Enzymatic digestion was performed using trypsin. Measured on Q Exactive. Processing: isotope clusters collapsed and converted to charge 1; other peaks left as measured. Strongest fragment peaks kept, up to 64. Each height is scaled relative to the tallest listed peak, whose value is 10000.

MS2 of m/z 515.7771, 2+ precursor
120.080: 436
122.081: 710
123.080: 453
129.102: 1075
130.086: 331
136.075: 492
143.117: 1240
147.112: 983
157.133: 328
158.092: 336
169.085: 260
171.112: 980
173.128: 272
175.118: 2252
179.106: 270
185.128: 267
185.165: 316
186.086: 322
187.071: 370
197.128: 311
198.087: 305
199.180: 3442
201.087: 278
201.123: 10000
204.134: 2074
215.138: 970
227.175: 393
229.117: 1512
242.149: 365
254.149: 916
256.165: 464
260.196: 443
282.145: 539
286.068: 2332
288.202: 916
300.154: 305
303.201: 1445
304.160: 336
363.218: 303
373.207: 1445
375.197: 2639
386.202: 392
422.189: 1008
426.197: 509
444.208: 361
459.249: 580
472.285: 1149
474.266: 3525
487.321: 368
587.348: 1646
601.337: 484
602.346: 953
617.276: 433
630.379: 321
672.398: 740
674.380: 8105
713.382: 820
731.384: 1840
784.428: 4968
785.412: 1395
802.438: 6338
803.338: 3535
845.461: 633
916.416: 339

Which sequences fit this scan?
DIQSLVAER, highly likely

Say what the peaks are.
175.118  y1
304.160  y2
375.197  y3
474.266  y4
587.348  y5
674.380  y6
802.438  y7
229.117  b2
444.208  b4
158.092  y1-17
784.428  y7-18
785.412  y7-17
426.197  b4-18
201.123  a2
143.117  internal VA-28
171.112  internal VA
201.087  internal AE
242.149  internal IQ
282.145  internal VAE-18
300.154  internal VAE

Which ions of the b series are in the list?
b2 and b4.

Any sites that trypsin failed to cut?
None were missed.

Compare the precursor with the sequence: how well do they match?
The calculated value is m/z 515.7800, and the resulting error is -5.6 ppm.